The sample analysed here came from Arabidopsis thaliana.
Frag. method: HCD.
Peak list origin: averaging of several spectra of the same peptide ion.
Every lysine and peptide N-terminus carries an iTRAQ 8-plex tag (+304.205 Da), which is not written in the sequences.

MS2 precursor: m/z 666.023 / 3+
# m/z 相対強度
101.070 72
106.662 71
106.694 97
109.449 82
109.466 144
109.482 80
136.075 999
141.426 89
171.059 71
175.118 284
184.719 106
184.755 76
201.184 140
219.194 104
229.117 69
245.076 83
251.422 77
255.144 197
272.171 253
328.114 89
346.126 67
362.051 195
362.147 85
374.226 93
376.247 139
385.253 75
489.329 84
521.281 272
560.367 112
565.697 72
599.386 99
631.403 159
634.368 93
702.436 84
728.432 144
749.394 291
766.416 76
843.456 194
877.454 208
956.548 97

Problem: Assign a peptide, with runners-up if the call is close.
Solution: {"SELDQYLDETLLPR": "high, 99%"}

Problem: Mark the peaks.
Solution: Q immonium (101.07), Y immonium (136.08), y1 (175.12), internal LD (229.12), internal DE (245.08), y2-NH3 (255.14), y2 (272.17), internal DET-H2O (328.11), internal DET (346.13), y3 (385.25), b2 (521.28), y5 (599.39), b3 (634.37), y6 (728.43), b4 (749.39), y7 (843.46), b5 (877.45), y8 (956.55)